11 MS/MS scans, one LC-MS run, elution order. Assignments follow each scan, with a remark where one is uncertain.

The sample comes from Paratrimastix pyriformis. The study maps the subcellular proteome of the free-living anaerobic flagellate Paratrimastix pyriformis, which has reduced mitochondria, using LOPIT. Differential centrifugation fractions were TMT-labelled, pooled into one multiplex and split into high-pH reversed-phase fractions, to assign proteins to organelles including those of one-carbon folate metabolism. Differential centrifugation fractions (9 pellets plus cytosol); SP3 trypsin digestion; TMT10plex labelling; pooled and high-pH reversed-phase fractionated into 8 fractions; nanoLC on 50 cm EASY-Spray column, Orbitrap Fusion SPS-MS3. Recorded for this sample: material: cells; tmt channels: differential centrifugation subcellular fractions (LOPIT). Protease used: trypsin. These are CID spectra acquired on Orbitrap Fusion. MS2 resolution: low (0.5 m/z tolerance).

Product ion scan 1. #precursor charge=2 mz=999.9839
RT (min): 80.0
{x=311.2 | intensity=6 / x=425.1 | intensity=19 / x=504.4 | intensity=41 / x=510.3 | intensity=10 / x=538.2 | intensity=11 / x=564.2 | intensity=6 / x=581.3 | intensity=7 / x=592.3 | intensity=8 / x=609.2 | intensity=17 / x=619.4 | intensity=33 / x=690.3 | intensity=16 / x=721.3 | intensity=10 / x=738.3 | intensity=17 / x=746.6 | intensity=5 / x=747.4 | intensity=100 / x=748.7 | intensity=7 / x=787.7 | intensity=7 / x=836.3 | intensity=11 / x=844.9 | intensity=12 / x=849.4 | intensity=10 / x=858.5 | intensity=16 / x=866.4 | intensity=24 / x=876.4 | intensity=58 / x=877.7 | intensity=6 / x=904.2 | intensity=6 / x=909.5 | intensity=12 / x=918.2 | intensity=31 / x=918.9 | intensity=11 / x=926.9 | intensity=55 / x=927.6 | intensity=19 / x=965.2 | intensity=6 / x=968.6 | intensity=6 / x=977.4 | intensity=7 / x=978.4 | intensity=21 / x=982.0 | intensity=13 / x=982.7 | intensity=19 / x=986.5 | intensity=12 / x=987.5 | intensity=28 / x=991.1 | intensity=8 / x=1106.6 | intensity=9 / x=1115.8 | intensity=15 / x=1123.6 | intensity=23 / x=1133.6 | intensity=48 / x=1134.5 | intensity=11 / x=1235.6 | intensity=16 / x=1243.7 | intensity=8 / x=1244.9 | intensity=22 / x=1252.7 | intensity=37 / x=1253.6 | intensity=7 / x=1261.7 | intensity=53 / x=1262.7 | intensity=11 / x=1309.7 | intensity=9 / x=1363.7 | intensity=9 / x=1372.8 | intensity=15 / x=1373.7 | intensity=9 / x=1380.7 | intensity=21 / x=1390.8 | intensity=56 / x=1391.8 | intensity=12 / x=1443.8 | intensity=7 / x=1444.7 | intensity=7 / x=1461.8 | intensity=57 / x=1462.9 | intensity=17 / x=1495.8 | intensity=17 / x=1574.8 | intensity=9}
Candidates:
  YFNIAEQEQEGADK[TMT6plex]Q (prob. 0.99)
PTMs: a TMT 6/10/11-plex tag on K14 | Precursor error: -0.0 ppm | Intensity explained: 84% | From protein: Large ribosomal subunit protein eL22 (PAPYR_1076, A0ABQ8UVK2)
Matched peaks:
  311.2 b(2)
  425.1 b(3)
  504.4 y(2)
  510.3 a(4)
  538.2 b(4)
  581.3 a(5)
  592.3 b(5)-NH3
  609.2 b(5)
  619.4 y(3)
  690.3 y(4)
  721.3 b(6)-NH3
  738.3 b(6)
  747.4 y(5)
  787.7 y(12)++
  844.9 y(13)++
  849.4 b(7)-NH3
  858.5 y(6)-H2O
  866.4 b(7)
  876.4 y(6)
  926.9 b(14)++
  977.4 b(8)-H2O
  978.4 b(8)-NH3
  986.5 y(7)-H2O
  987.5 y(7)-NH3
  991.1 parent-H2O++
  1106.6 b(9)-NH3
  1123.6 b(9)
  1133.6 y(8)
  1134.5 y(8) M+1
  1235.6 b(10)-NH3
  1243.7 y(9)-H2O
  1252.7 b(10)
  1253.6 b(10) M+1
  1261.7 y(9)
  1262.7 y(9) M+1
  1309.7 b(11)
  1363.7 b(12)-NH3
  1372.8 y(10)-H2O
  1373.7 y(10)-H2O M+1
  1380.7 b(12)
  1390.8 y(10)
  1391.8 y(10) M+1
  1443.8 y(11)-H2O
  1444.7 y(11)-NH3
  1461.8 y(11)
  1462.9 y(11) M+1
  1495.8 b(13)
  1574.8 y(12)

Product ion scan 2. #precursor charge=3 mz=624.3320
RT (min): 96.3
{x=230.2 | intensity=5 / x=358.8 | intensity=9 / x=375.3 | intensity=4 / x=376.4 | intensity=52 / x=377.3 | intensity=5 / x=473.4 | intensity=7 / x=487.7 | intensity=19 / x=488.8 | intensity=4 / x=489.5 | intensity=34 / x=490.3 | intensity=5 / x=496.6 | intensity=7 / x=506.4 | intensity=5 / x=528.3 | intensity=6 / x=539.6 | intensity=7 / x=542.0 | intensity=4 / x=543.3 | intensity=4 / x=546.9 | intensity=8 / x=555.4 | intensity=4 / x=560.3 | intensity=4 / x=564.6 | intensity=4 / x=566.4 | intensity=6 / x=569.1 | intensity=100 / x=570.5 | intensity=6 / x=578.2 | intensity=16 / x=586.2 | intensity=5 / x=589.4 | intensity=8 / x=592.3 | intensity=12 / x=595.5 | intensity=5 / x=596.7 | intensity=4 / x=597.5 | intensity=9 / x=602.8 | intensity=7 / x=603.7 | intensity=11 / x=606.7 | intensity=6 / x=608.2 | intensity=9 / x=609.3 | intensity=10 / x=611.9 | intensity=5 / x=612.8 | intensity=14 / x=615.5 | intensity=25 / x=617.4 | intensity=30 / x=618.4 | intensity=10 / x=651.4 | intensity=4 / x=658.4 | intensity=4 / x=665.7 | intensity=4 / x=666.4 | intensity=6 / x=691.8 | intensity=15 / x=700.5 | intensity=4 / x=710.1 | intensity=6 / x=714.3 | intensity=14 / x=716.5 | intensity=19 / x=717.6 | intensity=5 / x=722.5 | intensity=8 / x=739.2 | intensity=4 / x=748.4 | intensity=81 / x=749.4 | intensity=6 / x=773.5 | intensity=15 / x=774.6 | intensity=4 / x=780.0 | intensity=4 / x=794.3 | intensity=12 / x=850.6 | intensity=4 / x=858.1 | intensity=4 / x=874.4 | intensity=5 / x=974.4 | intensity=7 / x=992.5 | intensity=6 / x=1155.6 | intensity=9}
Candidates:
  [TMT6plex]-MM[Oxidation]N[Deamidated]GNPTYVQLK[TMT6plex] (prob. 0.80)
  [TMT6plex]-M[Oxidation]MN[Deamidated]GNPTYVQLK[TMT6plex] (prob. 0.10)
From protein: Fascin-like domain-containing protein (PAPYR_8497, A0ABQ8UF56)
Matched peaks, assuming the first:
  358.8 y(4)++
  376.4 y(1)
  377.3 y(1) M+1
  487.7 b(7)-H2O++
  489.5 y(2)
  539.6 y(7)++
  569.1 b(8)-H2O++
  578.2 b(8)++
  617.4 y(3)
  618.4 y(3) M+1
  691.8 b(10)++
  716.5 y(4)
  717.6 y(4) M+1
  748.4 b(11)++
  794.3 b(5)
  992.5 b(7)
  1155.6 b(8)

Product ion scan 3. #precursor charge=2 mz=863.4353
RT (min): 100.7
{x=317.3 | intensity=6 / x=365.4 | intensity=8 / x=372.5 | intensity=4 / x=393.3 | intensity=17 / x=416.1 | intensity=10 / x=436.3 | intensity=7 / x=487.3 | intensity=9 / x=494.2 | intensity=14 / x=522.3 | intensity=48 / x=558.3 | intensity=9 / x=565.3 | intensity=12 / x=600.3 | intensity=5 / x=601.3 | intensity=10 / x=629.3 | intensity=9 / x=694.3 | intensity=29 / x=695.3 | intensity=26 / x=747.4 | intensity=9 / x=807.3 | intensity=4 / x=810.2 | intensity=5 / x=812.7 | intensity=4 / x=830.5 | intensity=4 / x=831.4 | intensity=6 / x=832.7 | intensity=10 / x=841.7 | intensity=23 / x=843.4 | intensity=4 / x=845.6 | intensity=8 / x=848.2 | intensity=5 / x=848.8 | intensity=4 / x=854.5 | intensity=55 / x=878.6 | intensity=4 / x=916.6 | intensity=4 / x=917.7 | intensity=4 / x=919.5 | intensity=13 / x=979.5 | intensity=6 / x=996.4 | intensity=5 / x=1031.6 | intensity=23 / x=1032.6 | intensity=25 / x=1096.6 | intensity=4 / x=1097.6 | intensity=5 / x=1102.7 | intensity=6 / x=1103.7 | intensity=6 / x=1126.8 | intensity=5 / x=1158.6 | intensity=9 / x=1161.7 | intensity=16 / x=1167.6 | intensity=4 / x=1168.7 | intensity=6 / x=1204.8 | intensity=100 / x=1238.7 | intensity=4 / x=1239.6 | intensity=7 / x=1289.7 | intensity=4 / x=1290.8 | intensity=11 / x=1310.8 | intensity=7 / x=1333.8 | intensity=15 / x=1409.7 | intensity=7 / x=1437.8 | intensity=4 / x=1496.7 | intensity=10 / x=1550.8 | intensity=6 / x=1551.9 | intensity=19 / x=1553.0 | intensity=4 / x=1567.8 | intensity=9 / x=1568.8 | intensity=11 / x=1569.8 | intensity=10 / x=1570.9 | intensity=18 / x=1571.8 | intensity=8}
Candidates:
  [TMT6plex]-SVAAATGEDAWFDR at M+1 (prob. 0.90)
PTMs: a TMT 6/10/11-plex tag on the N-terminus | Intensity explained: 18% | From protein: Microfibrillar-associated protein 1 (PAPYR_4152, A0ABQ8UKL8)
Matched peaks:
  317.3 b(1)
  416.1 b(2)
  487.3 b(3)
  558.3 b(4)
  601.3 a(5)
  629.3 b(5)
  694.3 y(5)
  916.6 b(8)
  1031.6 b(9)
  1096.6 y(9)
  1102.7 b(10)
  1167.6 y(10)
  1238.7 y(11)
  1550.8 b(13)

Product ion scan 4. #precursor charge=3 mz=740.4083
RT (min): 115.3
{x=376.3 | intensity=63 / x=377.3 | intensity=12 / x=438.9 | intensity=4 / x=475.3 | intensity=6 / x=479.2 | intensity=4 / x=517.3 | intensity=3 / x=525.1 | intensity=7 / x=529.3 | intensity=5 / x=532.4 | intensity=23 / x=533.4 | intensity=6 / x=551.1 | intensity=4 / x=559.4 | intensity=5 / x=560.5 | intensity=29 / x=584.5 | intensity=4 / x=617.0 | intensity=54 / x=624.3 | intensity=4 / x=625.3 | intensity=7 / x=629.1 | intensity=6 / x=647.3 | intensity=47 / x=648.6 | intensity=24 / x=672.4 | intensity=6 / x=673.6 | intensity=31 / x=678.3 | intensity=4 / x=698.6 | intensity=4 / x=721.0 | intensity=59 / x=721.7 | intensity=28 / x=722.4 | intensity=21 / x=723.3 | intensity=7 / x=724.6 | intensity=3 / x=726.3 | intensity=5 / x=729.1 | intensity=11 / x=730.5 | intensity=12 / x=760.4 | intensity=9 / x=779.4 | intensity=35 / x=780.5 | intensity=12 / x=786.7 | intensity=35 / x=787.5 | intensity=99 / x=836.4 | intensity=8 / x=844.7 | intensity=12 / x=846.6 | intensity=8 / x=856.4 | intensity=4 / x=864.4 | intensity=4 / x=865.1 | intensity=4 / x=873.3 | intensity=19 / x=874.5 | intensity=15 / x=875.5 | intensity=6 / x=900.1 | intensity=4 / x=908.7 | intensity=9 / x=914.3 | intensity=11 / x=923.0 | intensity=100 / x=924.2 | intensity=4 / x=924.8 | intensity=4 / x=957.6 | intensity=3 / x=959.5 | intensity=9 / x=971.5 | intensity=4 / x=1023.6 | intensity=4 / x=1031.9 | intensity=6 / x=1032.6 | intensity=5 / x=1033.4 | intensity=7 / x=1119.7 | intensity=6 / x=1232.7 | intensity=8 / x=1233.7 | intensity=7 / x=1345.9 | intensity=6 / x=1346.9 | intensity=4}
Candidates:
  [TMT6plex]-SNQYPNN[Deamidated]ALLNIDGVK[TMT6plex] (prob. 0.50)
  [TMT6plex]-SNQYPN[Deamidated]NALLNIDGVK[TMT6plex] (prob. 0.35)
  [TMT6plex]-SN[Deamidated]QYPNNALLNIDGVK[TMT6plex] (prob. 0.05)
From protein: 60S ribosomal protein L35a-1 (PAPYR_3119, A0ABQ8UT20)
Matched peaks, assuming the first:
  376.3 y(1)
  377.3 y(1) M+1
  475.3 y(2)
  532.4 y(3)
  533.4 y(3) M+1
  559.4 b(3)
  560.5 b(8)++
  617.0 b(9)++
  647.3 y(4)
  673.6 b(10)++
  722.4 b(4)
  723.3 b(4) M+1
  730.5 b(11)++
  760.4 y(5)
  786.7 b(12)++
  844.7 b(13)++
  873.3 b(14)++
  874.5 y(6)
  875.5 y(6) M+1
  923.0 b(15)++
  1119.7 b(8)
  1232.7 b(9)
  1233.7 b(9) M+1

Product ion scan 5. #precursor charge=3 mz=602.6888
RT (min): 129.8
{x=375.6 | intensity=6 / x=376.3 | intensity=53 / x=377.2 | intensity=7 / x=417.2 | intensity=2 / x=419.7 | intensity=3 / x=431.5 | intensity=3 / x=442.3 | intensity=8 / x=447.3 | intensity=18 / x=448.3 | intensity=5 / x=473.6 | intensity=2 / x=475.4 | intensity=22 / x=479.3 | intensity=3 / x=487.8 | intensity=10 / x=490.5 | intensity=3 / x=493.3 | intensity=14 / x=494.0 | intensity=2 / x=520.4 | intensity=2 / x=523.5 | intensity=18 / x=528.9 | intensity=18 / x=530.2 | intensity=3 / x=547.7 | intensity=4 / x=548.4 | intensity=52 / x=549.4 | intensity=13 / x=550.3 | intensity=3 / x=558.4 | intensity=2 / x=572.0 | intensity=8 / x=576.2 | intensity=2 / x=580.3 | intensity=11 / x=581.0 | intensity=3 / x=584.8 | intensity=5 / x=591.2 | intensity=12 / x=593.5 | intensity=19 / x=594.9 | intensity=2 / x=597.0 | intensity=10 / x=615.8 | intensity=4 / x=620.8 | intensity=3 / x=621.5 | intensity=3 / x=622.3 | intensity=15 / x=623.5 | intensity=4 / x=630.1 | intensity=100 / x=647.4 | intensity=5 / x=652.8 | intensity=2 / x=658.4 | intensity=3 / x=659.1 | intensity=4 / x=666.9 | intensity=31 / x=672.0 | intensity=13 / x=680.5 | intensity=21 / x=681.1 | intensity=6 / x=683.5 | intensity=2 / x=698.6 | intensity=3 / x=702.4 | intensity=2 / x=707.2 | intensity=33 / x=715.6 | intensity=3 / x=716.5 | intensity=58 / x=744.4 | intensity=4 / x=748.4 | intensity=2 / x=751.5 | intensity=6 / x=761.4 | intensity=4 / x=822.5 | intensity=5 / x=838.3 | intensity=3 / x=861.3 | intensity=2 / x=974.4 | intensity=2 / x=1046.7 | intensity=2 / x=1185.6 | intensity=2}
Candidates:
  [TMT6plex]-AW[Trp->Kynurenin]EQILANVTAK[TMT6plex] (prob. 0.80)
Matched peaks:
  376.3 y(1)
  377.2 y(1) M+1
  447.3 y(2)
  448.3 y(2) M+1
  487.8 b(6)++
  523.5 b(7)++
  548.4 y(3)
  549.4 y(3) M+1
  580.3 b(8)++
  597.0 parent-H2O+++
  630.1 b(9)++
  647.4 y(4)
  658.4 y(10)++
  680.5 b(10)++
  707.2 b(11)-H2O++
  748.4 b(4)
  761.4 y(5)
  974.4 b(6)

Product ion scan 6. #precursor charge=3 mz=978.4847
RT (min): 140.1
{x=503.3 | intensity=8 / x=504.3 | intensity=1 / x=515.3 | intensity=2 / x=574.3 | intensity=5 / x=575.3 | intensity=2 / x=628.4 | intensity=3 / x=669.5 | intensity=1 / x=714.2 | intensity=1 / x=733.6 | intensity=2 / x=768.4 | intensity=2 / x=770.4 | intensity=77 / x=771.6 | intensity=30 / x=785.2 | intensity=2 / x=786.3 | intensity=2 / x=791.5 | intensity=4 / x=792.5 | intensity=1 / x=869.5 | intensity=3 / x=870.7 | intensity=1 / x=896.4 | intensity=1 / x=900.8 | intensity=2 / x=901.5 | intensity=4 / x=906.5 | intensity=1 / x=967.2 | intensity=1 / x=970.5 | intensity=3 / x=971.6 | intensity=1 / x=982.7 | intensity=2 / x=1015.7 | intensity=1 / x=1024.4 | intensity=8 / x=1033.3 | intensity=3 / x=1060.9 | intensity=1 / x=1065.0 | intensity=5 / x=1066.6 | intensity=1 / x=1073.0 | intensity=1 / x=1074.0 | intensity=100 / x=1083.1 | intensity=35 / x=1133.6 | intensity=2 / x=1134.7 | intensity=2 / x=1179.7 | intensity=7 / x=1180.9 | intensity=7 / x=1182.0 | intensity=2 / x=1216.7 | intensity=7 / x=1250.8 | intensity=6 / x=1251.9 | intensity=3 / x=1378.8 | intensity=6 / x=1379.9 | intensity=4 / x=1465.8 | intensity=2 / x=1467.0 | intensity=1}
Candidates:
  [TMT6plex]-ATLLYDC[Carbamidomethyl]IAQSN[Deamidated]GYYTVPVAPAC[Carbamidomethyl]R (prob. 0.85)
PTMs: a TMT 6/10/11-plex tag on the N-terminus, carbamidomethylation on C7, deamidation on N12 and carbamidomethylation on C23 | Precursor error: +0.7 ppm | Intensity explained: 43% | From protein: Phosphoserine aminotransferase (PAPYR_1542, A0ABQ8URU9)
Matched peaks:
  503.3 y(4)
  504.3 y(4) M+1
  515.3 b(3)
  574.3 y(5)
  575.3 y(5) M+1
  628.4 b(4)
  770.4 y(7)
  791.5 b(5)
  792.5 b(5) M+1
  869.5 y(8)
  870.7 y(8) M+1
  970.5 y(9)
  971.6 y(9) M+1
  1024.4 b(16)-H2O++ or b(16)-NH3++
  1133.6 y(10)
  1134.7 y(10) M+1
  1179.7 b(8)
  1180.9 b(19)++
  1250.8 b(9)
  1251.9 b(9) M+1
  1378.8 b(10)
  1379.9 b(10) M+1

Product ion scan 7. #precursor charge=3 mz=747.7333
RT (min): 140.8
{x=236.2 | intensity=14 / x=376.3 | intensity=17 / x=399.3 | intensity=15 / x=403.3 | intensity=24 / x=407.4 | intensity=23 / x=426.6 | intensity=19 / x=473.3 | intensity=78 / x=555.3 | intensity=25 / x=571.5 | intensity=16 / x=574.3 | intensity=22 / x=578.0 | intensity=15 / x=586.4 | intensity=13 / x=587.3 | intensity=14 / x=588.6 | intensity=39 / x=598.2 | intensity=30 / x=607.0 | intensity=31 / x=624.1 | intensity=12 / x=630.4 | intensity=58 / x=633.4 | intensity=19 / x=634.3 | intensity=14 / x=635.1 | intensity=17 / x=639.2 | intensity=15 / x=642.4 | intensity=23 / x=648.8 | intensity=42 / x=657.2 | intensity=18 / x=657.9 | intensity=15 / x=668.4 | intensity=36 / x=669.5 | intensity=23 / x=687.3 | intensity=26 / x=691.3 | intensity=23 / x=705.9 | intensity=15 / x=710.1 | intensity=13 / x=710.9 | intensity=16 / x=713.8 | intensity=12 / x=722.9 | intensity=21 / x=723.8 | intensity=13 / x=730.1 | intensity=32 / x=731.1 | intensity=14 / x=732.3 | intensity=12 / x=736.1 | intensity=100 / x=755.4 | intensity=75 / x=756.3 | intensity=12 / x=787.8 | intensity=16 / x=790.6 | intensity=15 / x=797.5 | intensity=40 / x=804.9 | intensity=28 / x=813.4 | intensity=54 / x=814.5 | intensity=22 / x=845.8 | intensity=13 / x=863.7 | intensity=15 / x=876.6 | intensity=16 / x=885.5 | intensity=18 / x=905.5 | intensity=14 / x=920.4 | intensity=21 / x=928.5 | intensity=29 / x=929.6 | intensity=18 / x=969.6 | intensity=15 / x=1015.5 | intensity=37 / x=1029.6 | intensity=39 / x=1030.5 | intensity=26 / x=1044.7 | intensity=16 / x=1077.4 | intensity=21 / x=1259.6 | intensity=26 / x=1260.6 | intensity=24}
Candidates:
  [TMT6plex]-LLVLEDGN[Deamidated]GATDPEALEVR (prob. 0.95)
PTMs: a TMT 6/10/11-plex tag on the N-terminus and deamidation on N8 | Precursor error: +1.9 ppm | Intensity explained: 29% | From protein: DOMON domain-containing protein (PAPYR_83, A0ABQ8UWN4)
Matched peaks:
  403.3 y(3)
  407.4 y(7)++
  555.3 b(3)
  571.5 b(9)++
  587.3 y(5)
  607.0 b(10)++
  668.4 b(4)
  705.9 b(12)-H2O++
  722.9 y(14)++
  797.5 b(5)
  813.4 y(7)
  814.5 y(7) M+1
  863.7 b(15)++
  928.5 y(8)
  929.6 y(8) M+1
  969.6 b(7)
  1029.6 y(9)
  1030.5 y(9) M+1

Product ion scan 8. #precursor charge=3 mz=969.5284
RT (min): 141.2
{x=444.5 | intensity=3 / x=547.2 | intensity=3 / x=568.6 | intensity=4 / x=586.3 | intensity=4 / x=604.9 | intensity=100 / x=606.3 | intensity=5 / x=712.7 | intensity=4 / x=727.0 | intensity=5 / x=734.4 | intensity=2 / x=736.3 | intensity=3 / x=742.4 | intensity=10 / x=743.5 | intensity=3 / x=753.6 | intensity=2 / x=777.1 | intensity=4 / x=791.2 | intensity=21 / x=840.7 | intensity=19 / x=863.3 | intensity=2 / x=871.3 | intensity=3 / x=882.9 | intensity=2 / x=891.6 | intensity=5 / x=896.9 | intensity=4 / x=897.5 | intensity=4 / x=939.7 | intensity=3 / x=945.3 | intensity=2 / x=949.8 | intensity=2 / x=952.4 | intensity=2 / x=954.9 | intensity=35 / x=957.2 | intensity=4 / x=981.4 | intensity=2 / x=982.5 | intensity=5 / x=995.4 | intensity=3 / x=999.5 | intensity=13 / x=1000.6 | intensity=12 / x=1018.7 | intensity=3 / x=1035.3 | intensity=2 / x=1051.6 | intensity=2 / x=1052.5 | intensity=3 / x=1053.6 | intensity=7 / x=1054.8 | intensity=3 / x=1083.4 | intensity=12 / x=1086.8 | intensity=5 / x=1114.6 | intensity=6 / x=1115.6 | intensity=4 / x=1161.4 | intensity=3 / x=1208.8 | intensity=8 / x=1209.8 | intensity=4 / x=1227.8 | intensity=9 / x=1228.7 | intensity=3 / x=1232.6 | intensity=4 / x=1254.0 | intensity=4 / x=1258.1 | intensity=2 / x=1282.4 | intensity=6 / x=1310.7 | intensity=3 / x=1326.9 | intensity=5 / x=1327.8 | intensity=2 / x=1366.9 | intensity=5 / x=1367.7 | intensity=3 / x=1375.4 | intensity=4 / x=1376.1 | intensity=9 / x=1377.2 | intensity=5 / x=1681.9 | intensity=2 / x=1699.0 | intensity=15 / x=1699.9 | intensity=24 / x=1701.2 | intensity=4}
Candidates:
  [TMT6plex]-N[Deamidated]VYEK[TMT6plex]DPFQVLDQEGVGQLIR (prob. 0.75)
Matched peaks:
  444.5 b(2)
  586.3 y(5)
  604.9 b(6)++
  727.0 b(8)++
  742.4 y(7)
  743.5 y(7) M+1
  791.2 b(9)++
  840.7 b(10)++
  954.9 b(12)++
  999.5 y(9)
  1018.7 b(13)++
  1083.4 b(14)++
  1114.6 y(10)
  1115.6 y(10) M+1
  1161.4 b(16)++
  1208.8 b(6)
  1209.8 b(6) M+1
  1227.8 y(11)
  1228.7 y(11) M+1
  1254.0 b(18)++
  1326.9 y(12)
  1327.8 y(12) M+1
  1366.9 b(20)++
  1699.0 y(15)

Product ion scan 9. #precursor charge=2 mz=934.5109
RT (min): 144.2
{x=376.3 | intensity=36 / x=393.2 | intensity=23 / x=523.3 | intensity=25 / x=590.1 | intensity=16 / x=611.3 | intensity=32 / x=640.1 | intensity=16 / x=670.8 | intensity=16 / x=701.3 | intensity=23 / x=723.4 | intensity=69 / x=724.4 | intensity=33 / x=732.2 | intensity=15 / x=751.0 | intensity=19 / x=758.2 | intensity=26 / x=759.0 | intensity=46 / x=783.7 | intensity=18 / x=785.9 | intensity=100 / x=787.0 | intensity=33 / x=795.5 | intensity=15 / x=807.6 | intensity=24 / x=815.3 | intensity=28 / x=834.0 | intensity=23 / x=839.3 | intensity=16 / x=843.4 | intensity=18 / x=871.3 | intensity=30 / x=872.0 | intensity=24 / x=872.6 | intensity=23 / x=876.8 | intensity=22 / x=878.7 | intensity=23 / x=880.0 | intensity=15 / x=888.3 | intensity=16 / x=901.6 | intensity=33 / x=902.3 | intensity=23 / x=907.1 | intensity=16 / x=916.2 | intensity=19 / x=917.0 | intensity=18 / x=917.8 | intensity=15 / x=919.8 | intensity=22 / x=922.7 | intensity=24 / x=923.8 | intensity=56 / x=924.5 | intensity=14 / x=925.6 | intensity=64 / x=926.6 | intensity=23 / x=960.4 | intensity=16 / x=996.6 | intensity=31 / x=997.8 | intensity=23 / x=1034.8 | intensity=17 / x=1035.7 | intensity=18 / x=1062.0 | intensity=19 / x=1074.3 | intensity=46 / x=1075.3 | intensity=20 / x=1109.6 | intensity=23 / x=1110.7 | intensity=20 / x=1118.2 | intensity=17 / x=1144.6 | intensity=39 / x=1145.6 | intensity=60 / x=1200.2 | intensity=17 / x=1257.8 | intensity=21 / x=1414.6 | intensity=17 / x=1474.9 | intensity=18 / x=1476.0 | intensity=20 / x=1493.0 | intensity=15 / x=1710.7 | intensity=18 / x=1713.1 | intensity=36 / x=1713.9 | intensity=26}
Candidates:
  [TMT6plex]-YSMFLASDSLFK[TMT6plex] at M+1 (prob. 0.99)
PTMs: a TMT 6/10/11-plex tag on the N-terminus and a TMT 6/10/11-plex tag on K12 | Intensity explained: 34% | From protein: 60S ribosomal protein L10a (PAPYR_5675, A0ABQ8UKK6)
Matched peaks:
  376.3 y(1)
  393.2 b(1)
  523.3 y(2)
  611.3 b(3)
  723.4 y(4)
  724.4 y(4) M+1
  758.2 b(4)
  843.4 a(5)
  871.3 b(5)
  924.5 b(6)-H2O
  925.6 y(6)
  926.6 y(6) M+1
  996.6 y(7)
  997.8 y(7) M+1
  1109.6 y(8)
  1110.7 y(8) M+1
  1144.6 b(8)
  1474.9 y(11)
  1476.0 y(11) M+1

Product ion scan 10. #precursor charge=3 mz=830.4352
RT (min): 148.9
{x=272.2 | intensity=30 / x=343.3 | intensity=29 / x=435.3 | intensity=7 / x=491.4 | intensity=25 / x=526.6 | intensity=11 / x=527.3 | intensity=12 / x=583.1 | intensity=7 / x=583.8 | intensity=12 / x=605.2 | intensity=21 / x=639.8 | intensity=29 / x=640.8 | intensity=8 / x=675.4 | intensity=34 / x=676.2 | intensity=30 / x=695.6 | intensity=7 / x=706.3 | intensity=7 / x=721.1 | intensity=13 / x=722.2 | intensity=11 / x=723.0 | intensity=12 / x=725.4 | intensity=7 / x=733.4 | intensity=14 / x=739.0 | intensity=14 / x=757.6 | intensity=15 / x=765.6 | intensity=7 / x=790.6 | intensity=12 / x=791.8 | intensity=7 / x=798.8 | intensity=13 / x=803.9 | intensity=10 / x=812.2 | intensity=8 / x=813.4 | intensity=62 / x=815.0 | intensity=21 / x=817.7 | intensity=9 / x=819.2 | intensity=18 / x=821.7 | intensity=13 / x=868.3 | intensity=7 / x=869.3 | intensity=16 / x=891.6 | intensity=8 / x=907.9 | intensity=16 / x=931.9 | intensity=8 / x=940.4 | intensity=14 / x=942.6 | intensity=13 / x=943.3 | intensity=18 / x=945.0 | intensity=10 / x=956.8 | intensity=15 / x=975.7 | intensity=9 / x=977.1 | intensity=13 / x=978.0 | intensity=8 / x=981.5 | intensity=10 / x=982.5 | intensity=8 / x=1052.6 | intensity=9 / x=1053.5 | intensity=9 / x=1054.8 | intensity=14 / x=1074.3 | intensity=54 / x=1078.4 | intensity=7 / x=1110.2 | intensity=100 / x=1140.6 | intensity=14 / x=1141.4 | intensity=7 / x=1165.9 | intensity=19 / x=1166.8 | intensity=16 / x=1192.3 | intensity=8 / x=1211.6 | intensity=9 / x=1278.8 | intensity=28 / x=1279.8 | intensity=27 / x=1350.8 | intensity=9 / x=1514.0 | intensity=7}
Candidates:
  [TMT6plex]-IDPQGQIALLAYDQ[Deamidated]GADFAPR (prob. 0.45)
  [TMT6plex]-IDPQGQ[Deamidated]IALLAYDQGADFAPR (prob. 0.25)
  [TMT6plex]-IDPQ[Deamidated]GQIALLAYDQGADFAPR (prob. 0.15)
From protein: Uncharacterized protein (PAPYR_6508, A0ABQ8UHC5)
Matched peaks, assuming the first:
  272.2 y(2)
  343.3 b(1) or y(3)
  491.4 b(7)++
  605.2 y(5)
  639.8 b(10)++
  675.4 b(11)++
  733.4 y(7)
  907.9 b(15)++
  943.3 b(16)++
  981.5 b(7)
  1052.6 b(8)
  1074.3 b(18)++ or y(20)++
  1140.6 y(10)
  1141.4 y(10) M+1
  1165.9 b(9)
  1166.8 b(9) M+1
  1211.6 y(11)
  1278.8 b(10)
  1279.8 b(10) M+1

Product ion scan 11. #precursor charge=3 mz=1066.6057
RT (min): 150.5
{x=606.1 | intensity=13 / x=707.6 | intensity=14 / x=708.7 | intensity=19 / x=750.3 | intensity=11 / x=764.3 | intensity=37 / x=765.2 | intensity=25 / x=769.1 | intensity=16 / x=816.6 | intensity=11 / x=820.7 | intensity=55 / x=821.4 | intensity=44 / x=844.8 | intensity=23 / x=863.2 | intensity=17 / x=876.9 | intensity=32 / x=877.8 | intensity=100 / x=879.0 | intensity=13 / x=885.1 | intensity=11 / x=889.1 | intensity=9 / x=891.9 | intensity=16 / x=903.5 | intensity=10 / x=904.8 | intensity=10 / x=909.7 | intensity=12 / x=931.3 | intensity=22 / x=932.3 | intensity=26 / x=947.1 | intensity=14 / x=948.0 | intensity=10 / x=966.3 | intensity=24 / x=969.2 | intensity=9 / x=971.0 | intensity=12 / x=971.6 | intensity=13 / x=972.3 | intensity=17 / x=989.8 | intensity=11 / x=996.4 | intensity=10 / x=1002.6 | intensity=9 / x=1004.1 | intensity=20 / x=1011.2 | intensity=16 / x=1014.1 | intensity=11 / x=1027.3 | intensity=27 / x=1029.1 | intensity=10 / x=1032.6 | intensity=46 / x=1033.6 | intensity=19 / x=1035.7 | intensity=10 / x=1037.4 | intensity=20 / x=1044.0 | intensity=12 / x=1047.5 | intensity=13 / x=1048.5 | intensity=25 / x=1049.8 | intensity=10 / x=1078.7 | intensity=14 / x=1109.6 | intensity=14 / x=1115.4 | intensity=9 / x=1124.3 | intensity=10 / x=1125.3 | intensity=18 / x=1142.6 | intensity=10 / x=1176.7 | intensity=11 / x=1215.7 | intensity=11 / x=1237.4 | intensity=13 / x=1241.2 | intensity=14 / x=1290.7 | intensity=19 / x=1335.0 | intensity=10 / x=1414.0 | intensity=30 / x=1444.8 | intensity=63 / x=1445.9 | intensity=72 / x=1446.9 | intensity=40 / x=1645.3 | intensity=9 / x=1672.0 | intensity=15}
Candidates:
  [TMT6plex]-AGITPQLHPLGVLLLPDSITPSC[Carbamidomethyl]LTPTR at M+1 (prob. 0.75)
Matched peaks:
  707.6 b(12)++
  764.3 b(13)++
  820.7 b(14)++
  876.9 b(15)++
  909.7 y(25)+++
  931.3 y(8)
  971.0 y(18)++
  1032.6 y(9)
  1033.6 y(9) M+1
  1047.5 b(8)
  1215.7 y(11)-NH3
  1414.0 b(12)
  1444.8 y(13)